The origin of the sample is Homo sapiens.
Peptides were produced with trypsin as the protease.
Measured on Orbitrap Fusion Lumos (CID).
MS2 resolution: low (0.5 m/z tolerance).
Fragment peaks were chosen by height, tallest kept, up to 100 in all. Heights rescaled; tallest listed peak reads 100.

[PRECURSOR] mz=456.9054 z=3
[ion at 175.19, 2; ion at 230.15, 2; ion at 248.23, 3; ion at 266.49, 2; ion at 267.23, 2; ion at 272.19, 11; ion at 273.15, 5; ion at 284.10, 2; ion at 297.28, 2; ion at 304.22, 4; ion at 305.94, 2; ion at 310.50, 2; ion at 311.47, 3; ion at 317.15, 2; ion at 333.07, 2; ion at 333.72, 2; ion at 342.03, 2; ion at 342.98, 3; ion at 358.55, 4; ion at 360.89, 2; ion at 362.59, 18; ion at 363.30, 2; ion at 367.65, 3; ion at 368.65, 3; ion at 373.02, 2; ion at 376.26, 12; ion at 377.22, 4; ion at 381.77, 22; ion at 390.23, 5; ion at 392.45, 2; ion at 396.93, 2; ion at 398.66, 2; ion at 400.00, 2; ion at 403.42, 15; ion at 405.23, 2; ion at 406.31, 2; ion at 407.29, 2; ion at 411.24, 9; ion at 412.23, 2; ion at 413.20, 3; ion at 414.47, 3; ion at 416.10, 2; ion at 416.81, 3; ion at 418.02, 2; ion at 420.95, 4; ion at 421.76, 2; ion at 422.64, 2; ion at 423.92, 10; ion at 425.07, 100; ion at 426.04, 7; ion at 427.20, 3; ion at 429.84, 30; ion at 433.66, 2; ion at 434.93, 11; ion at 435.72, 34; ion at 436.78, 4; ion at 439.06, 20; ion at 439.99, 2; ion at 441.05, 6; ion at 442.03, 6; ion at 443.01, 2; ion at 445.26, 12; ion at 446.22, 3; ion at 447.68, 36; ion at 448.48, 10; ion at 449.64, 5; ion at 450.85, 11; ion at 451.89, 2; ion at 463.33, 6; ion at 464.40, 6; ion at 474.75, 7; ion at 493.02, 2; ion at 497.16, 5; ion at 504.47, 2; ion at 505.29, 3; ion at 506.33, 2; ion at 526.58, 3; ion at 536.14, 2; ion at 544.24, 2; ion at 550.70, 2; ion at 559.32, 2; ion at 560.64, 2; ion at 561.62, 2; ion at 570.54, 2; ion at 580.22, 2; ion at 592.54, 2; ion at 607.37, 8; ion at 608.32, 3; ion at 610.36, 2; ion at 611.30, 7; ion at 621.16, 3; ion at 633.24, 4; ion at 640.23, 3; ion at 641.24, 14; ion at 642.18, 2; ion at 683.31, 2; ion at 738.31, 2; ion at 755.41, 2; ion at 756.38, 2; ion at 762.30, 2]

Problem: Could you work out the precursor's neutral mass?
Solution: By the relation M = (m/z − 1.00728) × 3, M is 1367.694 Da.

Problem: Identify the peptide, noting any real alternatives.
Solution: [+229.1629]-QM[+15.9949]QEC[+57.0215]AK[+229.1629] (confidence 0.95)

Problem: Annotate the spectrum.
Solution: 376.26 is y1; 381.77 is b4++; 423.92 is y5-H2O++; 447.68 is y2; 505.29 is b2; 607.37 is y3; 608.32 is y3 13C; 762.30 is b4

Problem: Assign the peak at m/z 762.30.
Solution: m/z 762.30: b4, the first 4 residues (QMQE), charge 1+.